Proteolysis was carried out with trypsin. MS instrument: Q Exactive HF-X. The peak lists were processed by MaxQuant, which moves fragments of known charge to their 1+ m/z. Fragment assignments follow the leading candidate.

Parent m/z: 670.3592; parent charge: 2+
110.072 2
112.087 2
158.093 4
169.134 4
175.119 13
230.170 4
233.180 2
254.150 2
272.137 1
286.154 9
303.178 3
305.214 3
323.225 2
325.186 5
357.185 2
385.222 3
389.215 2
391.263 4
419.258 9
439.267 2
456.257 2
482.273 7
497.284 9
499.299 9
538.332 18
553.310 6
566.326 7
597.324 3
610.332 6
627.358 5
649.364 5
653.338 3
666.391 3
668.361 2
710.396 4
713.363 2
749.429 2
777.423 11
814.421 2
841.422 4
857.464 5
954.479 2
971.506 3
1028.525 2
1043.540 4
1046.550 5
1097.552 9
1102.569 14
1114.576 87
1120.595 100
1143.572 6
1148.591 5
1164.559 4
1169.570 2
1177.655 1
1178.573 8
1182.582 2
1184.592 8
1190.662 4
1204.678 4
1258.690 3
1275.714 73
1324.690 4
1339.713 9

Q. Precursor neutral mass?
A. The calculation (m/z − 1.00728) × 2 returns 1338.704 Da.

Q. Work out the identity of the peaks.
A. 538.332 a2+, 175.119 y1+, 777.423 b4-CH4SO+, 499.299 y5+, 286.154 y3-NH3+, 419.258 b1+, 1339.713 prec+, 566.326 b2+, 482.273 y5-NH3+, 610.332 y6-NH3+, 857.464 y8-CH4SO+, 649.364 b3-CH4SO+, 627.358 y6+, 391.263 a1+, 158.093 y1-NH3+, 841.422 b4+, 710.396 y7-CH4SO+, 303.178 y3+, 305.214 intact tag, 385.222 y4-NH3+, 713.363 b3+, 112.087 immonium R-NH3

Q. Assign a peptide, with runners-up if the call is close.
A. [+304.2071]-NFM[+15.9949]QPVGAR (confidence 99%)

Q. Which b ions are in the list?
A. b1, b2, b3 and b4.